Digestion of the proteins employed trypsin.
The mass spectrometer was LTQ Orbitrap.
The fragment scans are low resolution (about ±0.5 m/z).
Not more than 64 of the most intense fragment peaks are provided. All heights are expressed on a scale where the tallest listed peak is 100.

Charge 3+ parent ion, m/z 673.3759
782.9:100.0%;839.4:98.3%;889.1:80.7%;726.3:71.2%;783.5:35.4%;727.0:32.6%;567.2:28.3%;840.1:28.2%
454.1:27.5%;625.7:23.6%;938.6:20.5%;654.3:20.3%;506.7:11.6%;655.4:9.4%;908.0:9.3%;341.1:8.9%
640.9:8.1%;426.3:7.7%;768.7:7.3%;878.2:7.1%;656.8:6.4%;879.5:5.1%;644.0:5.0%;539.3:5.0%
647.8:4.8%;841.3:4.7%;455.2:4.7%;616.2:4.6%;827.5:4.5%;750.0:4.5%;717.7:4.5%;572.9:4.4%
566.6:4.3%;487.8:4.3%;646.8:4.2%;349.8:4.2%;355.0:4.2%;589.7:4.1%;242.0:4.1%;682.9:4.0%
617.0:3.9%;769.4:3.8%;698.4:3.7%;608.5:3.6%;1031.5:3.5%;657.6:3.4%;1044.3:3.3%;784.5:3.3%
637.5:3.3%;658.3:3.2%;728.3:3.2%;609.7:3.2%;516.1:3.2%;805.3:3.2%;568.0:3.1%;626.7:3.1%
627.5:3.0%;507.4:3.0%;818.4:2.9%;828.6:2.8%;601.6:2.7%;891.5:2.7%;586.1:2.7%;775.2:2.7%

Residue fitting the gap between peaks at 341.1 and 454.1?
A gap of 113.0 fits leucine or isoleucine (L/I), residue mass 113.1.

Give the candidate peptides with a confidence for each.
AAVVLISDAFGFEAPNLRK
P(correct): 99%

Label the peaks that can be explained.
mz,ion
242.0,b3
341.1,b4
454.1,b5
455.2,b5 13C
567.2,b6
568.0,b6 13C
589.7,y10++
625.7,y11++
654.3,b7
655.4,b7 13C
698.4,y6
726.3,y13++
769.4,b8
782.9,y14++
839.4,y15++
840.1,b9
841.3,b9 13C
889.1,y16++
938.6,y17++
1031.5,y9
1044.3,b11

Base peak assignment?
Identity of m/z 782.9: y14++ - the last 14 residues (ISDAFGFEAPNLRK), charge 2+.

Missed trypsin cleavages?
1, located after R18.

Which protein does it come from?
'putative endo-1,31,4-beta-D-glucanase (Os05g0399200, B9FPH5), residues 41 to 59.